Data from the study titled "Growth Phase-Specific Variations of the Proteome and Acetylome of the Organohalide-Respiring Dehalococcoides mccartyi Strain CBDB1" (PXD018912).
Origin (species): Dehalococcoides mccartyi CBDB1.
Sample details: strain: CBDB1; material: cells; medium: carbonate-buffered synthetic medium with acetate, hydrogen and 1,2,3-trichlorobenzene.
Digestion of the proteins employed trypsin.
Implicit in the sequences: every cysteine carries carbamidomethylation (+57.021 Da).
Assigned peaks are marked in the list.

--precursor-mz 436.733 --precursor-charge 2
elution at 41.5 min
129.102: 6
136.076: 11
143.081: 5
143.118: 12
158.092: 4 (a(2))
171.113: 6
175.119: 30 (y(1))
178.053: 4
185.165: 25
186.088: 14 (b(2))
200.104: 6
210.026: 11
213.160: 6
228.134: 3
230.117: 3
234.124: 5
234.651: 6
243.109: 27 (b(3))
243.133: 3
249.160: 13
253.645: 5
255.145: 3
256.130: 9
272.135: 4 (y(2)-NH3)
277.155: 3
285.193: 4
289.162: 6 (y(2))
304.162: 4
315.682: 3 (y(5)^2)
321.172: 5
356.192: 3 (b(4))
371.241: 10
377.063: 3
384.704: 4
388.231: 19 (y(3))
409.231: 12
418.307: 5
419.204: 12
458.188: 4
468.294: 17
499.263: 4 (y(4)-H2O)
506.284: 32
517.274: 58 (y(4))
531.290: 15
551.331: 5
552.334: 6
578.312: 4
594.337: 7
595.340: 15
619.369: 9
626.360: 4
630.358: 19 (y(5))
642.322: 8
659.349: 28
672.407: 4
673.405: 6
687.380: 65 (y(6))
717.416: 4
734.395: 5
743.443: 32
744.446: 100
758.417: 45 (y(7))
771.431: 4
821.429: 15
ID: [Carbamyl]-AAGLEVNR (confidence 85%)
Calculated monoisotopic mass: 871.4512 Da; Explained intensity: 36%; Backbone bonds with an ion: 7 of 7; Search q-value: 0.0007; Protein match: Pyridine nucleotide-disulfide oxidoreductase family protein (cbdbA1059, A0A916KMQ1); Protein positions: 250-257; Species: Dehalococcoides mccartyi